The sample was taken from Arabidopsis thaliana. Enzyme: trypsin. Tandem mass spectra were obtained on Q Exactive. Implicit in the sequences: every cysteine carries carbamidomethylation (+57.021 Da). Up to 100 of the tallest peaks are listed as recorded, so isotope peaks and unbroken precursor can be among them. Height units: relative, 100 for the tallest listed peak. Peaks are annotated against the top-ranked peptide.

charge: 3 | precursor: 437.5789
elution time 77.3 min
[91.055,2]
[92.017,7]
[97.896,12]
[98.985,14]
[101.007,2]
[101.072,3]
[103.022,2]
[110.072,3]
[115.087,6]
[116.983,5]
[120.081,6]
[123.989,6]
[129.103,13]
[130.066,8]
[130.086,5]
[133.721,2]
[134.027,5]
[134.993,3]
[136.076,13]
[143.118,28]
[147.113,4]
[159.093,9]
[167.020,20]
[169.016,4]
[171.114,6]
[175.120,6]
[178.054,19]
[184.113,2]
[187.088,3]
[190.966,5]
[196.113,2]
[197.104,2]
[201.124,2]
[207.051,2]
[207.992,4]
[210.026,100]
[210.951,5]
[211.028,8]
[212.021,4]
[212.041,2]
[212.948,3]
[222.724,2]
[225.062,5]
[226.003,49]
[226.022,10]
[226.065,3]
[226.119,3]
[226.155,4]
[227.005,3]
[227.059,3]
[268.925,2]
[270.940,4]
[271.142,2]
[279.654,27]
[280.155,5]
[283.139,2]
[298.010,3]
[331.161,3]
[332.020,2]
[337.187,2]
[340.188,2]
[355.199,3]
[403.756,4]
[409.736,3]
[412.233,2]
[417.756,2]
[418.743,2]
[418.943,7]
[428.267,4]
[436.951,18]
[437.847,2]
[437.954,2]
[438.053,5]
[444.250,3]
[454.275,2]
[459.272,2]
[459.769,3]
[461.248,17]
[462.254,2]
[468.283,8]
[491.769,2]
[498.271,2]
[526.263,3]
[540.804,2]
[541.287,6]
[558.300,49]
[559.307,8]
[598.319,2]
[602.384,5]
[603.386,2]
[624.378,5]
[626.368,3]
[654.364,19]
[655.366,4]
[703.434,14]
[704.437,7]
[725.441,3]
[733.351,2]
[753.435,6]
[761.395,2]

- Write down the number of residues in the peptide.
  Its length is 11 residues.

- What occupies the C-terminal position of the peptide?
  R = arginine.

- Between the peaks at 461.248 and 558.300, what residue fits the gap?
  The gap amounts to 97.052; the matching residue is proline (P) at residue mass 97.053.

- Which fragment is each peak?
  175.120: y1 +R; 461.248: y4 +GQT; 558.300: y5 +P; 279.654: y5(2+); 226.155: b2 +KP; 355.199: b3 +E; 468.283: b4 +I; 654.364: b5 +W; 753.435: b6 +V; 271.142: y5-NH3(2+); 337.187: b3-H2O; 626.368: a5; 725.441: a6; 283.139: int(PGQ); 340.188: int(PEI); 101.072: imm Q; 159.093: imm W; 280.155: y5(2+)+i; 462.254: y4+i; 559.307: y5+i; 655.366: b5+i

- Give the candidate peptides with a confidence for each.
  KPEIWVPGQTR
Match confidence: 0.99

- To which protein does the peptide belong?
  Lysine--tRNA ligase, cytoplasmic (At3g11710, Q9ZPI1), residues 239 to 249 (not unique: other genes encoding it, 1).

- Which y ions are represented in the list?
  y1, y4 and y5.